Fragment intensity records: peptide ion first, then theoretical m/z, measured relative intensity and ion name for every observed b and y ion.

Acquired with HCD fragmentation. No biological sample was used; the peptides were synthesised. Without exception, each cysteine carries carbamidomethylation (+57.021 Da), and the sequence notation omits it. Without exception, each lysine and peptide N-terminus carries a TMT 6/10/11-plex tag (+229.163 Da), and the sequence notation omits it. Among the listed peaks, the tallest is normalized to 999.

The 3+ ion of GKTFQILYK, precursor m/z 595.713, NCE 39
287.192 40 = b1
322.728 40 = b2²⁺
373.252 90 = b3²⁺
376.276 430 = y1
446.786 260 = b4²⁺
447.287 90 = y5²⁺
510.816 999 = b5²⁺
539.339 480 = y2
567.358 519 = b6²⁺
623.900 300 = b7²⁺
644.450 20 = b2
652.423 420 = y3
705.431 70 = b8²⁺
745.497 20 = b3
765.507 170 = y4
892.566 30 = b4
893.566 80 = y5
1020.624 100 = b5
1040.634 40 = y6
1133.708 40 = b6
1141.682 20 = y7
1246.792 20 = b7

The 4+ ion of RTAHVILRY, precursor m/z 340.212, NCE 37
182.081 40 = y1
193.639 120 = b1²⁺
232.477 70 = b4³⁺
244.163 240 = b2²⁺
279.682 310 = b3²⁺
338.182 230 = y2
348.211 939 = b4²⁺
386.271 50 = b1
397.745 40 = b5²⁺
451.266 999 = y3
487.319 60 = b2
558.356 689 = b3
564.350 789 = y4
663.419 100 = y5
695.415 200 = b4

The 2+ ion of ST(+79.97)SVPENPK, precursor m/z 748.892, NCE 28
317.202 60 = b1
376.276 60 = y1
473.328 370 = y2
498.216 340 = b2
585.248 60 = b3
587.371 160 = y3
684.317 450 = b4
813.467 999 = y5
910.412 40 = b6
912.535 90 = y6
999.567 470 = y7
1024.455 100 = b7

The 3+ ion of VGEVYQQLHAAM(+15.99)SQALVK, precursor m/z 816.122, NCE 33
329.239 160 = b1
376.276 869 = y1
386.260 40 = b2
475.344 460 = y2
515.303 140 = b3
588.428 360 = y3
614.371 370 = b4
642.351 999 = b9²⁺
650.866 320 = y10²⁺
659.465 410 = y4
677.869 839 = b10²⁺
707.408 50 = y11²⁺
713.388 589 = b11²⁺
771.437 50 = y12²⁺
777.434 300 = b5
786.906 290 = b12²⁺
830.422 60 = b13²⁺
874.556 430 = y6
894.451 170 = b14²⁺
905.493 210 = b6
929.970 160 = b15²⁺
986.512 80 = b16²⁺
1021.591 130 = y7
1033.552 430 = b7
1036.046 70 = b17²⁺
1059.564 30 = y17²⁺
1092.628 210 = y8
1146.636 569 = b8
1163.666 160 = y9
1283.695 30 = b9
1300.724 40 = y10

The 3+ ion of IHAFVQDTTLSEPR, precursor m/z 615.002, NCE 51
175.119 300 = y1
240.660 689 = b2²⁺
272.172 609 = y2
276.179 150 = b3²⁺
343.254 939 = b1
349.713 20 = b4²⁺
401.214 10 = y3
480.313 999 = b2
488.246 60 = y4
551.350 430 = b3
601.330 40 = y5
698.419 70 = b4
702.378 30 = y6
803.426 40 = y7
918.453 10 = y8

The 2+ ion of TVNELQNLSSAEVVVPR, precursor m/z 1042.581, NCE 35
175.119 180 = y1
272.172 669 = y2
331.218 779 = b1
371.240 240 = y3
430.286 450 = b2
470.309 180 = y4
544.329 420 = b3
569.377 490 = y5
649.857 20 = y12²⁺
673.372 999 = b4
698.420 90 = y6
769.457 140 = y7
786.456 589 = b5
856.489 190 = y8
914.514 529 = b6
943.521 450 = y9
1028.557 470 = b7
1056.605 280 = y10
1141.641 330 = b8
1170.648 490 = y11
1228.673 160 = b9
1298.706 549 = y12
1315.706 80 = b10
1386.743 70 = b11
1411.790 480 = y13
1515.785 250 = b12
1540.833 230 = y14
1614.854 120 = b13
1654.876 470 = y15
1713.922 90 = b14
1753.944 280 = y16
1812.990 60 = b15
1910.043 110 = b16

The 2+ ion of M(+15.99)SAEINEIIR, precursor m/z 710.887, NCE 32
175.119 999 = y1
288.203 140 = y2
377.206 160 = b1
401.287 480 = y3
464.238 60 = b2
530.330 70 = y4
535.275 60 = b3
644.373 110 = y5
664.317 290 = b4
757.457 350 = y6
777.401 160 = b5
886.499 170 = y7
891.444 120 = b6
957.536 869 = y8
1020.487 410 = b7
1044.568 879 = y9
1133.571 170 = b8
1246.655 110 = b9

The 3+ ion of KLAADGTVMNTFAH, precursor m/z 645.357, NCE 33
156.077 999 = y1
227.114 260 = y2
294.218 30 = b1²⁺
350.760 50 = b2²⁺
374.182 60 = y3
386.278 90 = b3²⁺
421.797 40 = b4²⁺
475.230 20 = y4
479.310 330 = b5²⁺
507.821 70 = b6²⁺
558.345 370 = b7²⁺
587.428 30 = b1
607.879 579 = b8²⁺
673.399 330 = b9²⁺
730.421 390 = b10²⁺
771.549 20 = b3
780.945 220 = b11²⁺
854.479 30 = b12²⁺
889.997 80 = b13²⁺
957.613 40 = b5
1014.635 20 = b6
1115.682 50 = b7
1214.751 40 = b8
1345.791 20 = b9

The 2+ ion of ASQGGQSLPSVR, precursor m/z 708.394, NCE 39
175.119 999 = y1
274.187 100 = y2
301.207 669 = b1
361.219 40 = y3
388.239 370 = b2
458.272 589 = y4
516.298 320 = b3
571.356 150 = y5
573.319 190 = b4
630.341 250 = b5
658.388 120 = y6
758.399 340 = b6
786.447 40 = y7
843.468 90 = y8
845.431 669 = b7
900.490 280 = y9
958.516 400 = b8
1028.548 120 = y10
1115.580 340 = y11
1142.600 50 = b10
1241.669 90 = b11

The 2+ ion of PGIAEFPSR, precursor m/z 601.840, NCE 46
175.119 709 = y1
262.151 60 = y2
359.204 470 = y3
384.244 539 = b2
497.328 649 = b3
506.272 599 = y4
568.366 709 = b4
697.408 999 = b5
706.352 210 = y6
819.436 90 = y7
844.477 180 = b6
876.457 170 = y8
1028.561 220 = b8